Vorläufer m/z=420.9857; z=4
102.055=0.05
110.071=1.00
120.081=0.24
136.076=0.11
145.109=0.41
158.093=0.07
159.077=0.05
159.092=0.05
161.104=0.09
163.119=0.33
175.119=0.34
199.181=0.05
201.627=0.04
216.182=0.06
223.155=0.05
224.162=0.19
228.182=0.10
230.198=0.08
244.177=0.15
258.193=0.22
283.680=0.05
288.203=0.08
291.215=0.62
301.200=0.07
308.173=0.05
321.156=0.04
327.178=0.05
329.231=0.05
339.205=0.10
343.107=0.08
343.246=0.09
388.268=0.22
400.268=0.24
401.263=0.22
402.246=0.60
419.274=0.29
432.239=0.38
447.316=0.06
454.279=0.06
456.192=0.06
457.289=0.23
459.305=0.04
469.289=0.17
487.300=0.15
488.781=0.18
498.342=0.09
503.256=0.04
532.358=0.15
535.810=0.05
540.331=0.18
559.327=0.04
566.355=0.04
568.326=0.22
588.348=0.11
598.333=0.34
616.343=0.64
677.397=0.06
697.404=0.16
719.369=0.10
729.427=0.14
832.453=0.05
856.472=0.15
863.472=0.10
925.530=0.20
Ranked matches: {"[+144.1021]-LYFHIGETEK[+144.1021]R": "high"}
Modified residues: an iTRAQ 4-plex tag on the N-terminus and an iTRAQ 4-plex tag on K10 | Theoretical neutral mass: 1679.9239 Da | Precursor mass error: -6.0 ppm | Explained intensity: 37% | Source protein: Transmembrane emp24 domain-containing protein 4 (Tmed4, Q8R1V4) | Measured neutral mass: 1679.914 Da | Residues whose order the peaks leave open: Y2-F3, G6-E7, T8-E9
Fragment annotation:
* 175.119 = y1
* 447.316 = y2
* 224.162 = y2++
* 339.205 = y4++
* 863.472 = y6
* 432.239 = y6++
* 488.781 = y7++
* 258.193 = b1
* 568.326 = b3
* 158.093 = y1-NH3
* 559.327 = y3-NH3
* 230.198 = a1
* 540.331 = a3
* 308.173 = internal HIG
* 102.055 = Imm-E
* 110.071 = Imm-H
* 120.081 = Imm-F
* 136.076 = Imm-Y
* 145.109 = tag ion

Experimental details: The analysed material came from Mus musculus. Conditions of this sample: material: sperm; itraq mix: Cmtm4 knockout and wild type. The protein sample was treated with trypsin for digestion. Mass spectrometer used: Q Exactive.